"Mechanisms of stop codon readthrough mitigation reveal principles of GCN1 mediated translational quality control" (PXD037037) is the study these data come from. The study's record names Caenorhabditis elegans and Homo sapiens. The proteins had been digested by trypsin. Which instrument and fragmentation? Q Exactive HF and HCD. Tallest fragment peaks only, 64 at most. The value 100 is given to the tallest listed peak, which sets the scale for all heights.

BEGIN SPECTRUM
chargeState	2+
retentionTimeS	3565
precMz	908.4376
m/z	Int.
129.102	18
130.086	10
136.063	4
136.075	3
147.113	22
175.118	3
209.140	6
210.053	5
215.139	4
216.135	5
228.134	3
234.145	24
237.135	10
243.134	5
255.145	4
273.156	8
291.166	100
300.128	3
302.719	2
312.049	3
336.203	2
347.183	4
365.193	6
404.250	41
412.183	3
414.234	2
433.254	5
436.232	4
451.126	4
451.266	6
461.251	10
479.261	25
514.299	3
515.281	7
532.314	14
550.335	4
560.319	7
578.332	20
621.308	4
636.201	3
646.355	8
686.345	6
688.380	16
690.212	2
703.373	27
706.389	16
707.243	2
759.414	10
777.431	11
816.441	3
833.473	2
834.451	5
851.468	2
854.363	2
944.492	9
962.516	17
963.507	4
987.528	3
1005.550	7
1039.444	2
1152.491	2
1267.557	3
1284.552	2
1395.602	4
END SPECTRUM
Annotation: y1 = 147.113, y2 = 234.145, y3 = 291.166, y4 = 404.250, y5 = 532.314, y6 = 646.355, y7 = 703.373, y8 = 854.363, y10 = 1039.444, b2 = 243.134, b4 = 479.261, b5 = 578.332, b6 = 706.389, b7 = 777.431, b8 = 834.451, b9 = 962.516, b12 = 1284.552, y1-H2O = 129.102, y1-NH3 = 130.086, y2-H2O = 216.135, y3-H2O = 273.156, y5-H2O = 514.299, y5-NH3 = 515.281, y7-NH3 = 686.345, b4-H2O = 461.251, b5-H2O = 560.319, b6-H2O = 688.380, b7-H2O = 759.414, b8-H2O = 816.441, b9-H2O = 944.492, b11-H2O = 1152.491, b12-NH3 = 1267.557, b13-NH3 = 1395.602, a2 = 215.139, a4 = 451.266, a5 = 550.335, internal-VH-CO = 209.140, internal-VQ = 228.134, internal-VH = 237.135, internal-GNQ = 300.128, internal-VHV = 336.203, internal-HVQ = 365.193, internal-HVQA = 436.232, internal-QC[Trioxidation]GN = 451.126
Proposed peptide: EIVHVQAGQC[Trioxidation]GNQIGSK (90%)
Modified residues: trioxidation on C10; Precursor error: +1.4 ppm; Cleavages seen: 14 of 16